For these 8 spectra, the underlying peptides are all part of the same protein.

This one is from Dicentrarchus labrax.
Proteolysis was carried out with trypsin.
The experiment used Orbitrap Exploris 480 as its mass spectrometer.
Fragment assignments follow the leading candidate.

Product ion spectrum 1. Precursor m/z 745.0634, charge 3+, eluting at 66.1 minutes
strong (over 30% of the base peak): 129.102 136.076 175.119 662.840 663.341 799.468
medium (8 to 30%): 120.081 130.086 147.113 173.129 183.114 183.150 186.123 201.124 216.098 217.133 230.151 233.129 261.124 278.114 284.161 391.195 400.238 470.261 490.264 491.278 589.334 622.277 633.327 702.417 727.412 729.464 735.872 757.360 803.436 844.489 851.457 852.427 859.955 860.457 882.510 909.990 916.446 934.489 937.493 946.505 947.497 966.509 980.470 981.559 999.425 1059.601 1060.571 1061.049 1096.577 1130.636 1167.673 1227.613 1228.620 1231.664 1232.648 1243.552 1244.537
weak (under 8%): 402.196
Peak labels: 175.119 (y1 +R), 490.264 (y4 +ESV), 589.334 (y5 +V), 702.417 (y6 +I), 799.468 (y7 +P), 400.238 (y7²⁺), 946.505 (y8 +M(ox)), 1130.636 (y10 +AL), 859.955 (y15²⁺), 966.509 (y17²⁺ +NV), 201.124 (b2 +IS), 882.510 (y8-CH4SO), 1167.673 (y11-CH4SO), 183.114 (b2-H2O), 284.161 (b3-H2O), 173.129 (a2), 860.457 (y15²⁺ M+1)
Top hit: ISTNVEETKTALM(ox)PIVESVR
Est. probability: 0.99

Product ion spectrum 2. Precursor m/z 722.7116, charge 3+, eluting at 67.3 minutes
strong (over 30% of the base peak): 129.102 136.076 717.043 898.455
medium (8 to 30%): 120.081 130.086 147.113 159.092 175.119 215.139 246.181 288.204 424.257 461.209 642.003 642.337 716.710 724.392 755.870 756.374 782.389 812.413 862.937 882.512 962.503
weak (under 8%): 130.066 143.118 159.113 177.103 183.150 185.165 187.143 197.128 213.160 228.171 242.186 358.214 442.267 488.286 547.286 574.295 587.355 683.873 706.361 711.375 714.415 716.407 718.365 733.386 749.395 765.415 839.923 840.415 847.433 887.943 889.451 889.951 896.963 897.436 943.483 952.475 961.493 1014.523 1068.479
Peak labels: 147.113 (y1 +K), 246.181 (y2 +V), 488.286 (y4 +NQ), 782.389 (y6 +MY), 755.870 (y12²⁺), 812.413 (y13²⁺ +L), 862.937 (y14²⁺ +T), 898.455 (y15²⁺ +A), 962.503 (y16²⁺ +K), 642.003 (y16³⁺), 442.267 (b4), 839.923 (b14²⁺), 129.102 (y1-H2O), 130.086 (y1-NH3), 228.171 (y2-H2O), 889.451 (y15-H2O²⁺), 424.257 (b4-H2O), 683.873 (b12-H2O²⁺), 749.395 (b13-H2O²⁺), 887.943 (b15-H2O²⁺), 215.139 (a2), 716.710 (precursor-H2O³⁺), 717.043 (precursor-NH3³⁺), 242.186 (internal LK), 136.076 (immonium Y), 642.337 (y16³⁺ M+1), 756.374 (y12²⁺ M+1), 889.951 (y15-H2O²⁺ M+1)
Top hit: ELKATLSQRLEDMYNQVK
Est. probability: 0.99

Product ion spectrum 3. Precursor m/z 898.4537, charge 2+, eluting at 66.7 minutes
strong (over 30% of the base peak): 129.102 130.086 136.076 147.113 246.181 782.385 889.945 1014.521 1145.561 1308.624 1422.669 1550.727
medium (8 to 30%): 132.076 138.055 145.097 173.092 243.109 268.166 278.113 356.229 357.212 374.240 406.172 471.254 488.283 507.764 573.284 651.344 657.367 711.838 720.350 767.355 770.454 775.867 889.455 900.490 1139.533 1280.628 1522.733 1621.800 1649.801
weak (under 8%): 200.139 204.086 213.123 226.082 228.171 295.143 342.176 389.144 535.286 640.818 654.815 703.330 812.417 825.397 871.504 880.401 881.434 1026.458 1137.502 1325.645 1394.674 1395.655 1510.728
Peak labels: 147.113 (y1 +K), 246.181 (y2 +V), 374.240 (y3 +Q), 488.283 (y4 +N), 651.344 (y5 +Y), 782.385 (y6 +M), 1026.458 (y8 +ED), 1139.533 (y9 +L), 1510.728 (y12 +SQR), 812.417 (y13²⁺ +L), 173.092 (b2 +AT), 657.367 (b6), 770.454 (b7 +L), 1014.521 (b9 +ED), 507.764 (b9²⁺), 1145.561 (b10 +M), 573.284 (b10²⁺), 1308.624 (b11 +Y), 654.815 (b11²⁺), 1422.669 (b12 +N), 711.838 (b12²⁺), 1550.727 (b13 +Q), 775.867 (b13²⁺), 1649.801 (b14 +V), 825.397 (b14²⁺), 129.102 (y1-H2O), 130.086 (y1-NH3), 228.171 (y2-H2O), 356.229 (y3-H2O), 357.212 (y3-NH3), 471.254 (y4-NH3), 268.166 (b3-H2O), 703.330 (b12-NH3²⁺), 767.355 (b13-NH3²⁺), 145.097 (a2), 1280.628 (a11), 1394.674 (a12), 1522.733 (a13), 1621.800 (a14), 889.455 (precursor-H2O²⁺), 889.945 (precursor-NH3²⁺), 243.109 (internal NQ), 278.113 (internal YN), 342.176 (internal NQV), 406.172 (internal YNQ), 136.076 (immonium Y)
Top hit: ATLSQRLEDMYNQVK
Est. probability: 0.99

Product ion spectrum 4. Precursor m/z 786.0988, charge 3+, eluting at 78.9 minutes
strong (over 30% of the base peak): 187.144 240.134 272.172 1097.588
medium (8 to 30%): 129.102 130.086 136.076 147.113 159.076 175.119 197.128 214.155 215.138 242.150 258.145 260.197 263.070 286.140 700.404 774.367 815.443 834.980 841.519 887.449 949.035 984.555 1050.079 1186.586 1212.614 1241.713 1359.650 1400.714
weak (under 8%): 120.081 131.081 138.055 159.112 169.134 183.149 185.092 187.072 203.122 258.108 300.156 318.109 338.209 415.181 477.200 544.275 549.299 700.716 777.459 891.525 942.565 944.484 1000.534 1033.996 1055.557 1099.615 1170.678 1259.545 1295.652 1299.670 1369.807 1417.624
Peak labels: 147.113 (y1 +K), 260.197 (y2 +L), 841.519 (y7), 942.565 (y8 +T), 1170.678 (y10 +DI), 1241.713 (y11 +A), 1369.807 (y12 +K), 777.459 (y14²⁺ +AL), 834.980 (y15²⁺ +D), 891.525 (y16²⁺ +I), 949.035 (y17²⁺ +D), 984.555 (y18²⁺ +A), 1050.079 (y19²⁺ +M), 1099.615 (y20²⁺ +V), 159.076 (b2 +AS), 258.145 (b3 +V), 129.102 (y1-H2O), 130.086 (y1-NH3), 240.134 (b3-H2O), 131.081 (a2), 300.156 (internal ADI), 415.181 (internal ADID)
Top hit: ASVMADIDALKADITPKQVELK
Est. probability: 0.99

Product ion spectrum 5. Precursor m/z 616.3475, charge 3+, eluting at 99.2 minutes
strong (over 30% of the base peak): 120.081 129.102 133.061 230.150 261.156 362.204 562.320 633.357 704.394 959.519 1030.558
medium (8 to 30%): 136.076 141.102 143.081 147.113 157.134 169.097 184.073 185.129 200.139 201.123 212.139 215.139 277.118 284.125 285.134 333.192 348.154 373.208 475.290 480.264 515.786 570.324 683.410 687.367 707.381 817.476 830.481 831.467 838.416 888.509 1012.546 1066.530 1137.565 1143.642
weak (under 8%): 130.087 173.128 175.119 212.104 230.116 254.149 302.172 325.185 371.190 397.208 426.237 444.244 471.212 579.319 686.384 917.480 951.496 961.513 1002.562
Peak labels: 133.061 (y1 +N), 261.156 (y2 +K), 362.204 (y3 +T), 475.290 (y4 +I), 562.320 (y5 +S), 633.357 (y6 +A), 704.394 (y7 +A), 817.476 (y8 +I), 888.509 (y9 +A), 200.139 (b2 +AK), 570.324 (b5 +LQE), 683.410 (b6 +I), 830.481 (b7 +F), 959.519 (b8 +E), 480.264 (b8²⁺), 1030.558 (b9 +A), 515.786 (b9²⁺), 1143.642 (b10 +I), 686.384 (y7-H2O), 687.367 (y7-NH3), 212.139 (b4-H2O²⁺), 1012.546 (b9-H2O), 1002.562 (a9), 143.081 (internal AA), 157.134 (internal AI-CO), 173.128 (internal SI-CO), 185.129 (internal AI), 201.123 (internal SI), 212.104 (internal AAS-H2O), 215.139 (internal IT), 230.116 (internal AAS), 230.150 (internal TK), 277.118 (internal FE), 302.172 (internal SIT), 348.154 (internal FEA), 371.190 (internal LQE), 373.208 (internal ASIT), 120.081 (immonium F)
Top hit: AKLQEIFEAIAASITKN
Est. probability: 0.99

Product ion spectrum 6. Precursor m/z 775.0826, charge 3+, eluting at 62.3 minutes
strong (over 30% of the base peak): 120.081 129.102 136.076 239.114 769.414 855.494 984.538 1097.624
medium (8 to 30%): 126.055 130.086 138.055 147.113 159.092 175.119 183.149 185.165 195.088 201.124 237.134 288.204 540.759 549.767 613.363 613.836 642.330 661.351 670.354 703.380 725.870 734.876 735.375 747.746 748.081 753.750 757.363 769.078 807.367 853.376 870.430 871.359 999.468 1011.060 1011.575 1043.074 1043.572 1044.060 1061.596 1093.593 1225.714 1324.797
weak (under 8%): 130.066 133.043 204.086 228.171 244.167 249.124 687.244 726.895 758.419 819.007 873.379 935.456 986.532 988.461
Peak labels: 175.119 (y1 +R), 288.204 (y2 +L), 855.494 (y7), 984.538 (y8 +E), 1097.624 (y9 +L), 1225.714 (y10 +K), 613.363 (y10²⁺), 1324.797 (y11 +V), 819.007 (y14²⁺ +ALK), 1043.074 (y18²⁺), 1093.593 (y19²⁺ +T), 239.114 (b2 +HT), 687.244 (b6), 871.359 (b8 +AL), 999.468 (b9 +K), 549.767 (b10²⁺ +V), 670.354 (b12²⁺ +KL), 734.876 (b13²⁺ +E), 1061.596 (y19-CH4SO²⁺), 204.086 (b4-H2O²⁺), 807.367 (b8-CH4SO), 935.456 (b9-CH4SO), 540.759 (b10-H2O²⁺), 661.351 (b12-H2O²⁺), 725.870 (b13-H2O²⁺), 753.750 (precursor-CH4SO³⁺), 769.078 (precursor-H2O³⁺), 769.414 (precursor-NH3³⁺), 228.171 (internal KV), 735.375 (b13²⁺ M+1), 1043.572 (y18²⁺ M+1)
Top hit: HTADM(ox)DALKVKLEPIVEELR
Est. probability: 0.99

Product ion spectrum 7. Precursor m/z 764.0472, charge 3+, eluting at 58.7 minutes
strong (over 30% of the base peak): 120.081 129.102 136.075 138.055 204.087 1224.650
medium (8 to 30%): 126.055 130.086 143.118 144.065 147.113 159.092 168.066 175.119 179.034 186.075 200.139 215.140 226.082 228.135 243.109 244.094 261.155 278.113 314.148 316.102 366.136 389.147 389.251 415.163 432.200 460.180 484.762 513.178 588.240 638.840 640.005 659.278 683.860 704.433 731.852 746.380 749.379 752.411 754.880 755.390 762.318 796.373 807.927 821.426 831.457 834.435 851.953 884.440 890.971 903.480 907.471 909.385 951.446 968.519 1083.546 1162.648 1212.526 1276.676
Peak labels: 147.113 (y1 +K), 261.155 (y2 +N), 389.251 (y3 +K), 704.433 (y6 +TTL), 1162.648 (y10), 1276.676 (y11 +N), 638.840 (y11²⁺), 752.411 (y13²⁺ +NI), 851.953 (y15²⁺ +AQ), 460.180 (b4), 588.240 (b5 +Q), 659.278 (b6 +A), 129.102 (y1-H2O), 130.086 (y1-NH3), 807.927 (y14-NH3²⁺), 907.471 (y16-NH3²⁺), 1212.526 (b11-NH3), 314.148 (internal NQA), 136.075 (immonium Y)
Top hit: (pyro)-QAYNQAQNINTDEITTLKNK
Est. probability: 0.99

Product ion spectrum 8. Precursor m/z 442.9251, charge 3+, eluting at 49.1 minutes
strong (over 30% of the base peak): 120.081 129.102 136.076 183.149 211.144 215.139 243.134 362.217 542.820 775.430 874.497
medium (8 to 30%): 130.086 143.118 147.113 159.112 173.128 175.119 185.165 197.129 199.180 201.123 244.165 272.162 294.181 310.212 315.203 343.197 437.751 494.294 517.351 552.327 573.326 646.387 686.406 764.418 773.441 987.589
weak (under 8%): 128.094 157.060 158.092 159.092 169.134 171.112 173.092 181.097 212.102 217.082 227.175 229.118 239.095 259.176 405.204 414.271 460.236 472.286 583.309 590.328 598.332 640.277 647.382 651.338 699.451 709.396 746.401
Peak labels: 147.113 (y1 +K), 259.176 (y4²⁺ +LRT), 646.387 (y5 +E), 775.430 (y6 +E), 874.497 (y7 +V), 437.751 (y7²⁺), 987.589 (y8 +I), 494.294 (y8²⁺), 542.820 (y9²⁺ +P), 362.217 (y9³⁺), 243.134 (b2 +LE), 129.102 (y1-H2O), 130.086 (y1-NH3), 598.332 (y10-H2O²⁺), 215.139 (a2), 310.212 (internal PIV)
Top hit: LEPIVEELRTK
Est. probability: 0.99

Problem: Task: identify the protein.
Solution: Apolipoprotein A-I (LOC127362115, A0A8P4GDQ8).

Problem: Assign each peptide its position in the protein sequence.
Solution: ELKATLSQRLEDMYNQVK (61-78), ATLSQRLEDMYNQVK (64-78), ASVMADIDALKADITPKQVELK (104-125), HTADMDALKVKLEPIVEELR (150-169), LEPIVEELRTK (161-171), ISTNVEETKTALMPIVESVR (172-191), QAYNQAQNINTDEITTLKNK (218-237), AKLQEIFEAIAASITKN (247-263).

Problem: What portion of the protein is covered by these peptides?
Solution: The sequence coverage is 119 of 263 residues, equal to 45%.